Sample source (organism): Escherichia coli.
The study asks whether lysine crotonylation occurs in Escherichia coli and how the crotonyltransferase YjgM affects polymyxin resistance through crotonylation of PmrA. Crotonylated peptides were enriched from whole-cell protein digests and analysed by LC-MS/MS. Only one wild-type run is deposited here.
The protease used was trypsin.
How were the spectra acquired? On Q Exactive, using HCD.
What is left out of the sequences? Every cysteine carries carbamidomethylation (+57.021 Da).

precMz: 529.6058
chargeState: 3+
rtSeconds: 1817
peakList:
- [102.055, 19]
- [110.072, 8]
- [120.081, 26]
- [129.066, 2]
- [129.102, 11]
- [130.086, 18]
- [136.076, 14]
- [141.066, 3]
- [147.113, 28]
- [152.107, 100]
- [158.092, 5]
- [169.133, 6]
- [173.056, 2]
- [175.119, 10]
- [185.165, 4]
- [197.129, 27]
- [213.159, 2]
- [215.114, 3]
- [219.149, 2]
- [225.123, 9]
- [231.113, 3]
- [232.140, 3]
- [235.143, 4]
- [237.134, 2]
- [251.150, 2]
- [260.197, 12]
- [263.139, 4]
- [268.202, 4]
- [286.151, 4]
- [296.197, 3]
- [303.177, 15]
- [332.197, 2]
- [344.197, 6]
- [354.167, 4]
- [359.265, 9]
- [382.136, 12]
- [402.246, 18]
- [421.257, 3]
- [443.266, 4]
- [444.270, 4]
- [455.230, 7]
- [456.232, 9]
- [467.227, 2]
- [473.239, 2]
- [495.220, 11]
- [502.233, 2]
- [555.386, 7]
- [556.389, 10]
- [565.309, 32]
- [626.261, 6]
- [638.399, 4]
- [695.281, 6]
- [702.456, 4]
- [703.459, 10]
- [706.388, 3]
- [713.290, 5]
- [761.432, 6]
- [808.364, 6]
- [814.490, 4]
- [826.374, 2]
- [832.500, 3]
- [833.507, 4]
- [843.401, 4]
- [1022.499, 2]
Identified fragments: y1 +R = 175.119 | y2 +G = 232.140 | y3 +A = 303.177 | y4 +V = 402.246 | y5 +Y = 565.309 | y6 +K(+68.03) = 761.432 | b3 +DEH = 382.136 | b4 +L = 495.220 | b5 +M = 626.261 | b6 +S = 713.290 | b7 +L = 826.374 | b8 +K(+68.03) = 1022.499 | y1-NH3 = 158.092 | y2-NH3 = 215.114 | y3-NH3 = 286.151 | b6-H2O = 695.281 | b7-H2O = 808.364 | a4 = 467.227 | imm E = 102.055 | imm H = 110.072 | imm Y = 136.076
Best candidate: DEHLMSLK(+68.03)YVAGR [0.99]
Mods: crotonylation on K8
Monoisotopic mass: 1585.7923 Da
Precursor error: +2.1 ppm
Backbone bonds with an ion: 10 of 12
Protein match: Enterobactin synthase component B (entB, P0ADI5)
Protein's organism: Escherichia coli
Neutral mass: 1585.796 Da
Residues whose order the peaks leave open: D1-H3